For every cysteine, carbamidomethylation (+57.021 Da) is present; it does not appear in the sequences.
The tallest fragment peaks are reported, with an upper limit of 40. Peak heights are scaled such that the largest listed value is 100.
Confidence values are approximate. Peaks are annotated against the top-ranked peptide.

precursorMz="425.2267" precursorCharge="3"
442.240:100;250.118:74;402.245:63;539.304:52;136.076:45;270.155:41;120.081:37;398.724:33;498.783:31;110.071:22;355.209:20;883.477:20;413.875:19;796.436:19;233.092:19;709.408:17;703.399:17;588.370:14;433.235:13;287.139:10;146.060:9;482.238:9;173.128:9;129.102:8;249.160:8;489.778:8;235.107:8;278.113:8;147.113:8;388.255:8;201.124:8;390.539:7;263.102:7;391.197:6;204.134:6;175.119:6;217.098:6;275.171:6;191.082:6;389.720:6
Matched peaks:
110.07,immonium H
136.08,immonium Y
173.13,LS-CO internal
175.12,y1+
201.12,LS internal
250.12,a2+
270.16,y5++
278.11,b2+
355.21,y7++
389.72,y8-H2O++
391.20,b3+
398.72,y8++
402.25,y4+
433.24,y9-H2O++
442.24,y9++
489.78,y10-H2O++
498.78,y10++
539.30,y5+
709.41,y7+
796.44,y8+
883.48,y9+
Top candidate: NYLSSGLHGLGR
Probability correct: 99%
PTMs: none; Chemical formula: C55H88N18O17; Monoisotopic mass: 1272.6575 Da; Precursor error: +0.6 ppm; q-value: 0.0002

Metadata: Sample details: run type: standard; material: synthetic tryptic peptide pool. The peptide ions were fragmented by HCD; the mass spectrometer was Orbitrap Fusion ETD. These are synthetic peptides, not a digest.